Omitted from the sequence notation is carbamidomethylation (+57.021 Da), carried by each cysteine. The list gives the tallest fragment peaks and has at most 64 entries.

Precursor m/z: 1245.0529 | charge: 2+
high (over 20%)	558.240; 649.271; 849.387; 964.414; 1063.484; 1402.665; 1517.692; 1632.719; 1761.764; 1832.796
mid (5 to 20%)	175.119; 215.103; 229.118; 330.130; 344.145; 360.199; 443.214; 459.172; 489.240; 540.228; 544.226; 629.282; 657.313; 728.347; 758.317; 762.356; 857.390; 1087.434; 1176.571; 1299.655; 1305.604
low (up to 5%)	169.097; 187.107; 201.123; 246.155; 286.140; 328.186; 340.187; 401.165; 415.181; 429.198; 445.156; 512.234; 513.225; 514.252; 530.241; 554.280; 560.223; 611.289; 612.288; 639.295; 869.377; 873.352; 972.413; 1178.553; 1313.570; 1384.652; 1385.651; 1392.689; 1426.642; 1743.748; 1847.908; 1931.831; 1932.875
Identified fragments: 175.119 is y1 | 246.155 is y2 | 360.199 is y3 | 489.240 is y4 | 649.271 is y5 | 762.356 is y6 | 849.387 is y7 | 964.414 is y8 | 1063.484 is y9 | 1176.571 is y10 | 1305.604 is y11 | 1402.665 is y12 | 1517.692 is y13 | 1632.719 is y14 | 1761.764 is y15 | 1832.796 is y16 | 215.103 is b2 | 328.186 is b3 | 443.214 is b4 | 558.240 is b5 | 657.313 is b6 | 728.347 is b7 | 857.390 is b8 | 972.413 is b9 | 1087.434 is b10 | 1384.652 is y12-18 | 1385.651 is y12-17 | 1743.748 is y15-18 | 540.228 is b5-18 | 639.295 is b6-18 | 187.107 is a2 | 201.123 is int. SI | 229.118 is int. DL | 286.140 is int. DVA | 330.130 is int. DDV | 340.187 is int. PEL | 344.145 is int. DLD | 401.165 is int. DDVA | 415.181 is int. DVAE | 459.172 is int. DLDD | 554.280 is int. PELVD
Match: VDLDDVAEDDPELVDSICENAR
Reliability: confident
Modifications: only the fixed ones | Mass error: +0.0 ppm | Share of listed intensity explained: 86% | Bonds covered: 20 of 21 | From protein: DNA replication licensing factor MCM7 (MCM7, P33993) | Protein positions: 50-71 | Taxon: Homo sapiens | Neutral mass: 2488.091 Da | Stretches of unproven order: V1-D2

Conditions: Species: Homo sapiens. Conditions of this sample: strain: NB4; material: cells; medium: RPMI-1640; method: label-free nanoLC-MS/MS, Q Exactive, Top10 HCD. Ions fragmented via HCD.